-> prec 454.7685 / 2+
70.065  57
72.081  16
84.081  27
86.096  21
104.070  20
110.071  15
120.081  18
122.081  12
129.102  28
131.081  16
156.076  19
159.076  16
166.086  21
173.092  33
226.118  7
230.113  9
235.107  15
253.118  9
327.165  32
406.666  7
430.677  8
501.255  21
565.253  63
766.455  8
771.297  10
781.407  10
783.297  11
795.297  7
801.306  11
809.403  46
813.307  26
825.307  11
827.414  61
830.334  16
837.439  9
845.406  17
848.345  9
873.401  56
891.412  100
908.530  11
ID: AAVQKAIAH
Estimated confidence: 45%
Competing matches: n/a
Ion assignments: imm K-NH3 84.08 | imm L/I 86.10 | y1 156.08 | imm V 72.08 | imm H 110.07 | precursor 908.53 | y7 766.46

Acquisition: Organisms in this study: Homo sapiens and Human immunodeficiency virus 1. Enzyme: none (no digestion step). Tandem mass spectra were obtained on Q Exactive HF.